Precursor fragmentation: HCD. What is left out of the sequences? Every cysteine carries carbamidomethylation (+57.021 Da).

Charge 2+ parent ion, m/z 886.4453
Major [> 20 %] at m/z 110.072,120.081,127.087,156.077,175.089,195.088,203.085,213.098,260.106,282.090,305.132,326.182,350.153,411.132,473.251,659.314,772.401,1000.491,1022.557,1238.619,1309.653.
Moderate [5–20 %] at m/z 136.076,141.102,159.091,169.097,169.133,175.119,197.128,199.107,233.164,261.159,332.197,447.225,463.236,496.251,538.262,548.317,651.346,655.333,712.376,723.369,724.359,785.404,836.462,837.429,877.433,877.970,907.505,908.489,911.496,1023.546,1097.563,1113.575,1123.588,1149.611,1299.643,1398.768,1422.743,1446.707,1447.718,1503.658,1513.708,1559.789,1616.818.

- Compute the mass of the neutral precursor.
  That works out to 1770.876 Da: (m/z − 1.00728) × 2.

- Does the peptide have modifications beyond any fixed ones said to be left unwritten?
  No modifications to list.

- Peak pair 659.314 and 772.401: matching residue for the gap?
  They sit 113.087 apart, and that matches leucine or isoleucine (L/I) (residue mass 113.084).

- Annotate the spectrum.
  213.098	y(2)+
156.077	y(1)+
120.081	imm(F)
350.153	b(3)+
110.072	imm(H)
203.085	b(2)+
659.314	y(6)+
1238.619	y(11)+
1000.491	b(9)+
772.401	y(7)+
326.182	y(3)+
1309.653	y(12)+
175.089	a(2)+
473.251	y(4)+
195.088	y(2)-H2O+
1123.588	y(10)+
1299.643	b(12)+
233.164	internal-FL-CO
1113.575	b(10)+
1616.818	b(15)+
785.404	y(14)++
261.159	internal-FL
332.197	internal-FLA
463.236	b(4)+
877.433	precursor-H2O++
447.225	internal-FLAD
1447.718	b(13)+ isotope
655.333	y(12)++
1422.743	y(13)+
1446.707	b(13)+
1559.789	b(14)+

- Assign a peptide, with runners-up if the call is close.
  #1 AMFLADTHLLGEFLGH (0.99)

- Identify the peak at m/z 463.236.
  m/z 463.236 = b(4)+; the first 4 residues (AMFL), charge 1+.

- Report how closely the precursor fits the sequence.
  We calculate m/z 886.4454, so the error is -0.2 ppm.